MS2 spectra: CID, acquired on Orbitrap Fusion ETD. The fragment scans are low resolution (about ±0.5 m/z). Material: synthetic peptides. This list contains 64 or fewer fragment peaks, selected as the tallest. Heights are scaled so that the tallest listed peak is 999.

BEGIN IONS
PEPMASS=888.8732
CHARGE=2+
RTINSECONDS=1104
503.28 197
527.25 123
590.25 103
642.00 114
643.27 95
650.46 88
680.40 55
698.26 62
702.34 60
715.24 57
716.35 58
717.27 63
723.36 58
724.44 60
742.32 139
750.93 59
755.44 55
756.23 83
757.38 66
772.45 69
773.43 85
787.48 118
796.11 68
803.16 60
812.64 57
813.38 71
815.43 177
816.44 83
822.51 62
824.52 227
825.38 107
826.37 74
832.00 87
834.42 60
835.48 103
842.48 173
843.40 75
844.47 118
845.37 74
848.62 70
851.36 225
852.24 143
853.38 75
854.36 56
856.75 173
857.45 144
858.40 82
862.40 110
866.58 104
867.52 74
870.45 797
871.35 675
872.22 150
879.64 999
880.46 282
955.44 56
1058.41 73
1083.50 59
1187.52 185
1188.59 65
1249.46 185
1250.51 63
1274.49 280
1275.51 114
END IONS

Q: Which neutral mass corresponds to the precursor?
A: 1775.732 Da, which is the difference m/z − 1.00728 multiplied by 2.

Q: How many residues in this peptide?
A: Residue count: 16.

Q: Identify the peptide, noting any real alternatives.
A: M[+15.9949]ERPLENGDESPDSQG, 0.99

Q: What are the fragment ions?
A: y5 503.28 | y6 590.25 | b5 643.27 | y7-NH3 702.34 | y14²⁺ 750.93 | b6-NH3 755.44 | b6 772.45 | b14²⁺ 787.48 | y15²⁺ 815.43 | y8 834.42 | p-H2O²⁺ 879.64 | b9 1058.41 | b10 1187.52 | b10 isotope 1188.59 | b11 1274.49 | b11 isotope 1275.51

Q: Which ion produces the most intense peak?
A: The annotation at m/z 879.64 is p-H2O²⁺, which stands for the whole peptide after loss of water.